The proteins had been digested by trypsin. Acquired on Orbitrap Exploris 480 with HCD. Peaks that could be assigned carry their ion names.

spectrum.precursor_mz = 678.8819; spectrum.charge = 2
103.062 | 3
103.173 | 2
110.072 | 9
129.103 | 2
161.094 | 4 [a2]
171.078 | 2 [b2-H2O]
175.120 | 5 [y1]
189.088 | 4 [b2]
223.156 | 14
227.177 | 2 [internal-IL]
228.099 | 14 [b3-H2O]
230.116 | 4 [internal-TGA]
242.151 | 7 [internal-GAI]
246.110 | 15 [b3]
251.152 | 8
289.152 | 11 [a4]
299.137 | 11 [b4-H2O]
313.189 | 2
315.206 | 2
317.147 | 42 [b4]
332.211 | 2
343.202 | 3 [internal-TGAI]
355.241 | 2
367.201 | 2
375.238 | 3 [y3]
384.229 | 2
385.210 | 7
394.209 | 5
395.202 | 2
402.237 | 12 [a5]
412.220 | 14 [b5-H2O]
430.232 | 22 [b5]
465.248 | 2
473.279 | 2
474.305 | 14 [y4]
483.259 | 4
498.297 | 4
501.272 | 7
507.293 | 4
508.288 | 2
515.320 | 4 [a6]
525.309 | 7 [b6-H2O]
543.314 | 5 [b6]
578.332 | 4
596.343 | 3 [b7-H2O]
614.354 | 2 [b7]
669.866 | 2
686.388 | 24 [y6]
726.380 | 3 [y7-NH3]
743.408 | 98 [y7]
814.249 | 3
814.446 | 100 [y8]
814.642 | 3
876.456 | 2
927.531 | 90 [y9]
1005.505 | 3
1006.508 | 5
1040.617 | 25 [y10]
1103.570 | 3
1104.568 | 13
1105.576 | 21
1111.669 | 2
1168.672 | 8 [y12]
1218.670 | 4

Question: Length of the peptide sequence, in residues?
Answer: Residue count: 14.

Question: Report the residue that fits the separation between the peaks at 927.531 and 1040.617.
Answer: The gap is 113.086, which matches leucine or isoleucine (L/I), residue mass 113.084.

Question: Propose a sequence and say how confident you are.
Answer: STGAILAGPDVVTR
ID confidence: 0.99
Other candidates: -

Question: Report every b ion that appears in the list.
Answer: b2, b3, b4, b5, b6 and b7.

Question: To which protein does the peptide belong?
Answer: Ribonuclease J (rnj, A0A8S0W4M4), residues 474 to 487.